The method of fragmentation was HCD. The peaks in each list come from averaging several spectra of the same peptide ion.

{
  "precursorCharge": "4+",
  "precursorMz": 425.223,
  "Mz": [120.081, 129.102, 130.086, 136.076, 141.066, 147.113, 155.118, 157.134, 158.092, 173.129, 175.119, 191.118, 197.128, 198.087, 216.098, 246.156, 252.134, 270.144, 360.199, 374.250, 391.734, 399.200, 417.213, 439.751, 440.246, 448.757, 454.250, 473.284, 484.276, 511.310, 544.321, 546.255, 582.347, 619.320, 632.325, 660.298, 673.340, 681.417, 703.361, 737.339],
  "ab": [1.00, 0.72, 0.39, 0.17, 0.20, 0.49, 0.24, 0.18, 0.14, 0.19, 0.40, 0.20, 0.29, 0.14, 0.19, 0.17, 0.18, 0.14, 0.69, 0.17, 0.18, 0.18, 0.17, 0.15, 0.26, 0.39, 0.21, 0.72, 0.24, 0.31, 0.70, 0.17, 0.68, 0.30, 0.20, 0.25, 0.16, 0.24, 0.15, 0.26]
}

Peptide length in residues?
It contains 16 residues.

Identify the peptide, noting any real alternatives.
FPATENAANTVAHARK (99%)

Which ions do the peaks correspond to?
{"y1": 147.113, "y3": 374.250, "y4": 511.310, "y5": 582.347, "y6": 681.417, "y7++": 391.734, "y8++": 448.757, "y9++": 484.276, "b4": 417.213, "b5": 546.255, "b6": 660.298, "y1-H2O": 129.102, "y1-NH3": 130.086, "y8-H2O++": 439.751, "y8-NH3++": 440.246, "y12-H2O++": 632.325, "b4-H2O": 399.200, "int. NT-H2O": 198.087, "int. NT": 216.098, "int. PAT-H2O": 252.134, "int. PAT": 270.144, "imm. F": 120.081}